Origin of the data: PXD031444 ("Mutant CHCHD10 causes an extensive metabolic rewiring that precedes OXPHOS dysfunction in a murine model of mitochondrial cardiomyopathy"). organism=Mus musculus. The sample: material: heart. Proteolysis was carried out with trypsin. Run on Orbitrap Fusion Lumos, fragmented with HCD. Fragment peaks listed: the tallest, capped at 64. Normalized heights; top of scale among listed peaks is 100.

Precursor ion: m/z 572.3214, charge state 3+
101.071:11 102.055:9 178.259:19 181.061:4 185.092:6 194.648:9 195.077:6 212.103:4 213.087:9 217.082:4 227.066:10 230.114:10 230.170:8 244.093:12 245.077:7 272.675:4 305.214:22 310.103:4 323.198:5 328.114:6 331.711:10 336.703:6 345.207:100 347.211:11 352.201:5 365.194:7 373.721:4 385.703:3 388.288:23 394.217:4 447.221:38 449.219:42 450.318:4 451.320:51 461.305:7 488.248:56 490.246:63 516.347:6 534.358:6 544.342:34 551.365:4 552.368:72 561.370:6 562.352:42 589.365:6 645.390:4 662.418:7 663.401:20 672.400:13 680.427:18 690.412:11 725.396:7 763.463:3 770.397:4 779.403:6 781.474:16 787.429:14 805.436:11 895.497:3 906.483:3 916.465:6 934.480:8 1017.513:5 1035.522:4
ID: EK[TMTpro]QDETQTK[TMTpro] - very strong, 99%
Modifications: a TMTpro tag on K2 and a TMTpro tag on K9 | Calculated monoisotopic mass: 1713.9394 Da | Mass error: +1.7 ppm | Cleavages seen: 7 of 8 | Source protein: Catenin alpha-1 (Ctnna1, P26231) | Location: 873-881 | Measured neutral mass: 1713.942 Da
Fragment ions: imm Q 101.07; a1 102.06; b2-H2O^2+ 272.68; whole tag 305.21; y3-H2O^2+ 331.71; b3-H2O^2+ 336.70; b4-H2O^2+ 394.22; y1 451.32; a2 534.36; b2-H2O 544.34; y2 552.37; b2 562.35; a3 662.42; y3-NH3 663.40; b3-H2O 672.40; y3 680.43; b3 690.41; y4-H2O 763.46; y4 781.47; b4-H2O 787.43; b4 805.44; a5 906.48; b5-H2O 916.47; b5 934.48; b6-H2O 1017.51; b6 1035.52